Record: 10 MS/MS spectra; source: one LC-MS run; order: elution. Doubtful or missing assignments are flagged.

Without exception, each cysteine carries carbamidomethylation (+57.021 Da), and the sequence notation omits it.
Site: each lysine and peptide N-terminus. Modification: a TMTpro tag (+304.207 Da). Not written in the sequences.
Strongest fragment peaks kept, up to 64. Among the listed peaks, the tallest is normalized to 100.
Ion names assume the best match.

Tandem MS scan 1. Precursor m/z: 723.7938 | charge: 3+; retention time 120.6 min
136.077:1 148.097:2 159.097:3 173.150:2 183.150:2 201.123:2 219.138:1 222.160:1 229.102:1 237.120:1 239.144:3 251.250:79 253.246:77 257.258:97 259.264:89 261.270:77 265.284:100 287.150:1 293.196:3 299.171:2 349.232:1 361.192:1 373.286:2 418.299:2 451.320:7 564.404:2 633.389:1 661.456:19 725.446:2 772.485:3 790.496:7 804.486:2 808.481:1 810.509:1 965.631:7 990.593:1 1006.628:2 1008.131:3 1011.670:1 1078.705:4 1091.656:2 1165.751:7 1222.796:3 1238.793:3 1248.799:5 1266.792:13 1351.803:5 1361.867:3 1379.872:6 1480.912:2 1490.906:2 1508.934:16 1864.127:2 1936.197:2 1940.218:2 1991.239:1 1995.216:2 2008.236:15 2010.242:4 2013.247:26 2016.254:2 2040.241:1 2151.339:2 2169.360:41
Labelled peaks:
y1	451.320
y2	564.404
y3	661.456
y4	790.496
y7	1091.656
b1	418.299
b3	965.631
b4	1078.705
b5	1165.751
b6	1266.792
b7	1379.872
b8	1508.934
y4-H2O	772.485
b6-H2O	1248.799
b7-H2O	1361.867
b8-H2O	1490.906
a6	1238.793
prec	2169.360
Best match: LKDISTLEPLK
ID confidence: 0.45
Also possible: IKDLSTIEPLK (0.45)
The I/L forms fit the peaks equally well.

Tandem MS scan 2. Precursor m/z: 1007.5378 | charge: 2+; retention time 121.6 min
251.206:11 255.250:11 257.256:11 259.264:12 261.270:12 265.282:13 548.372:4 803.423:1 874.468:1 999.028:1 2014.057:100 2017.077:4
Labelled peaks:
y2	548.372
b4	803.423
b5	874.468
prec-NH3++	999.028
prec	2014.057
Best match: TFSYAGFEMQPK
ID confidence: 0.90
Also possible: nothing close

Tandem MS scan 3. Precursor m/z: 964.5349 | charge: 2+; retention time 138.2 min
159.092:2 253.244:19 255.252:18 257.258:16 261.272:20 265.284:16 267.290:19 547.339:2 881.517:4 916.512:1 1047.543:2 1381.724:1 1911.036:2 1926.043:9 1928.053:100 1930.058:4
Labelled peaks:
y4	881.517
y9	1381.724
b2	547.339
b7	1047.543
prec	1928.053
Imm-W	159.092
Best match: LEPSANMPWFK
ID confidence: 0.90
Also possible: nothing close

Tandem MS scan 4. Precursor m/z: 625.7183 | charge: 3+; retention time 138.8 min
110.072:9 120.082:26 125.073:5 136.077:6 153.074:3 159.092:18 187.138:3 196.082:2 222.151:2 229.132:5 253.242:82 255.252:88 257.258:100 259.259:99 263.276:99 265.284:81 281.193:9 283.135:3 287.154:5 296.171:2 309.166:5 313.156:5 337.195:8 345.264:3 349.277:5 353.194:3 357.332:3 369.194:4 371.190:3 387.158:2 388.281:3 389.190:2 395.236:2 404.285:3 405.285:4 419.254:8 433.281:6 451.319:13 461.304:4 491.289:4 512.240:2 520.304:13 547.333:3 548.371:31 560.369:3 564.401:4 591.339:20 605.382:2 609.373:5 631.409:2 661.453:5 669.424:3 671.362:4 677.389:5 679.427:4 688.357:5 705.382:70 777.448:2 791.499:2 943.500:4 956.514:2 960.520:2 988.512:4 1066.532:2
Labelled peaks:
y1	451.319
y2	548.371
y3	661.453
b1	419.254
b2	520.304
b3	591.339
b4	705.382
b6	988.512
b4-NH3	688.357
a4	677.389
a6	960.520
Imm-W	159.092
Best match: NTANPWLIIPK
ID confidence: 0.99
Also possible: nothing close

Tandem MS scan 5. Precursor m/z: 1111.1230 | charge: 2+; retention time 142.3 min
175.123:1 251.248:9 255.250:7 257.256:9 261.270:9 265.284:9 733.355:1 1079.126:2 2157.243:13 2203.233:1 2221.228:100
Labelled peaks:
prec-CH4SO++	1079.126
prec	2221.228
Best match: SVGM[+15.9949]IAGGTGITPMLQVIR
ID confidence: 0.35
Also possible: SVGMIAGGTGITPM[+15.9949]LQVIR (0.20)
These differ only in where the modification sits.

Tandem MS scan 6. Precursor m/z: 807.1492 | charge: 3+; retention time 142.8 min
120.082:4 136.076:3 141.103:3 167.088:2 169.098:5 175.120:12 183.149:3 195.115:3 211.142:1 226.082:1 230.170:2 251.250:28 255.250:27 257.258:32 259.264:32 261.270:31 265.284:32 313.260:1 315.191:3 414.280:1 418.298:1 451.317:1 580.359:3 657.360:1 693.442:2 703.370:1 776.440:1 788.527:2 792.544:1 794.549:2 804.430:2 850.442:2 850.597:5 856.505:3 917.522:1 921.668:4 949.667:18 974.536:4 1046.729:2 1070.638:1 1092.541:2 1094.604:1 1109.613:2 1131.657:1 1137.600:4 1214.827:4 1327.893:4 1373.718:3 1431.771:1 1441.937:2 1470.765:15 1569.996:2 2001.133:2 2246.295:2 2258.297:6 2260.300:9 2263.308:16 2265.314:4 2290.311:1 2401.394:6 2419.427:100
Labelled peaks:
y1	175.120
y6	703.370
y7	850.442
y9	1092.541
y12	1373.718
y13	1470.765
b1	418.298
b2	850.597
b3	949.667
b4	1046.729
b7	1327.893
b8	1441.937
b9	1569.996
a3	921.668
prec	2419.427
Imm-F	120.082
Best match: LKVPPAINQFTQALDR
ID confidence: 0.99
Also possible: nothing close
Probable co-eluting peptide: HSQFIGYPITLYLEK (3+, m/z 806.46): y1 451.317, y2 580.359, b3 657.360, y3 693.442, b4 804.430, y4 856.505, b6 974.536, y6 1070.638, b7 1137.600

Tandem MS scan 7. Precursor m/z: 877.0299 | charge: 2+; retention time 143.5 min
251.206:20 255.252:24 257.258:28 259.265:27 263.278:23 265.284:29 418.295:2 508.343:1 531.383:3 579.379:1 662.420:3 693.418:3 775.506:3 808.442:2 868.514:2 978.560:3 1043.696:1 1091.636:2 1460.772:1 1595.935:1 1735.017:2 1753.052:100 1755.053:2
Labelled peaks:
y2	508.343
y3	579.379
y4	693.418
y5	808.442
y7	978.560
y8	1091.636
b1	418.295
b2	531.383
b3	662.420
b4	775.506
prec-NH3++	868.514
prec	1753.052
Best match: LLMLGLDNAGK
ID confidence: 0.90
Also possible: nothing close

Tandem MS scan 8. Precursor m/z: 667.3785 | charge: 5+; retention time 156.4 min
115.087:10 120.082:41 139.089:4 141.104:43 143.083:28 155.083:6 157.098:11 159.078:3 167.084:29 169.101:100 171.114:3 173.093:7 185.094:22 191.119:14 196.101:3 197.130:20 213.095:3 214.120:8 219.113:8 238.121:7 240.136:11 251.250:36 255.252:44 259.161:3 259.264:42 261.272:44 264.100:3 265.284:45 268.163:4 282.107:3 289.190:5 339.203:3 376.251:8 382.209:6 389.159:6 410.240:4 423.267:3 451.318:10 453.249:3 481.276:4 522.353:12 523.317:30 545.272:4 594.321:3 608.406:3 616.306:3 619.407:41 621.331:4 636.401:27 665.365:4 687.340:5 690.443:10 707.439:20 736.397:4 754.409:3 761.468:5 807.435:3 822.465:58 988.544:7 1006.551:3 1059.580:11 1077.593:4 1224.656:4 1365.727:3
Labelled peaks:
y1	451.318
y2	522.353
y3	619.407
y4	690.443
b1	376.251
b2	523.317
b3	636.401
b4	707.439
b5	822.465
b7	1006.551
b8	1077.593
b9	1224.656
b7-H2O	988.544
b8-H2O	1059.580
a3	608.406
AAA internal	214.120
APV internal	268.163
AAPV internal	339.203
PAAAA internal	382.209
PVAAA internal	410.240
PSAFAA internal	545.272
Imm-F	120.082
Best match: AFLADPSAFAAAAPVAAATTAAPAAAAAPAK
ID confidence: 0.90
Also possible: nothing close

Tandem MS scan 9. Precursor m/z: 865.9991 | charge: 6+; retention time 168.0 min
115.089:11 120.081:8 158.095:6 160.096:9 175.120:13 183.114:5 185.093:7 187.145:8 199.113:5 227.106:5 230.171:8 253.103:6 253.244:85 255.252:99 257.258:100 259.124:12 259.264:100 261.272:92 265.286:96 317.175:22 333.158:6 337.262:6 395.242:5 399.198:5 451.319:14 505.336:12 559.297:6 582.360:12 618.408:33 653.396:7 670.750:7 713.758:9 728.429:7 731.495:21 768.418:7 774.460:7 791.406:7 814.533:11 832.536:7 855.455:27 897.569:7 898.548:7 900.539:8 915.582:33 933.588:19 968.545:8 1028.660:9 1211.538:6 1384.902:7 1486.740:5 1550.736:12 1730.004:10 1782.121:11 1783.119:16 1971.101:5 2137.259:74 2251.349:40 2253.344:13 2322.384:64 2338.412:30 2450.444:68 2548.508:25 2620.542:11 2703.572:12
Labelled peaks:
y1	451.319
y2	582.360
y3	653.396
y4	768.418
y5	855.455
y6	968.545
b4	1384.902
b8	1783.119
b12	2251.349
b13	2322.384
b14	2450.444
b16	2620.542
b7-H2O++	832.536
b17-H2O	2703.572
Best match: KQSKPVTTPEEIAQVATISANGDKDIGNIISDAMK
ID confidence: 0.90
Also possible: nothing close
Probable co-eluting peptide: SLLLTTIPQIGSM[+15.9949]EWSETLR (3+, m/z 865.80): y1 175.120, b4 731.495, y6 791.406, b6 933.588, y10 1211.538

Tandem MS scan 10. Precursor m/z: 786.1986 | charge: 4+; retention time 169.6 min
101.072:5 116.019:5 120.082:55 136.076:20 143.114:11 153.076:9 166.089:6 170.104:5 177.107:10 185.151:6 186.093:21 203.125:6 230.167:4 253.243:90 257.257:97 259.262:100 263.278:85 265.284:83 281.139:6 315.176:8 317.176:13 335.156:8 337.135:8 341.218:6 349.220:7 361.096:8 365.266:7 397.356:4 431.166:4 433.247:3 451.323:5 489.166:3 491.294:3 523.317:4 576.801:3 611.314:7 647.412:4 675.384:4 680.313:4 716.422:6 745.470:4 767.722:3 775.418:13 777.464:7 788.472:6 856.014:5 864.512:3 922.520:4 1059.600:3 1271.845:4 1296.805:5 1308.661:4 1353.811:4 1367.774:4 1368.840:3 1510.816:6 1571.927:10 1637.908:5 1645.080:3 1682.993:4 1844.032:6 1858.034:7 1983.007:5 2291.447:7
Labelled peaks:
y1	451.323
y6	1296.805
y9++	777.464
y10	1682.993
b5	775.418
Best match: NVAADIAVQLCESVANKLEGK
ID confidence: 0.90
Also possible: nothing close

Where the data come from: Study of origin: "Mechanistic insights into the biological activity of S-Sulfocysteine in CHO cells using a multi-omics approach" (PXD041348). This sample is of Cricetulus griseus origin. Conditions of this sample: run type: fraction series; strain: CHO-K1 GS; material: cells; extract: tryptic peptides, high pH reversed-phase fraction; fraction: fraction 4. The digest was prepared with trypsin. Analysis was carried out on timsTOF Pro.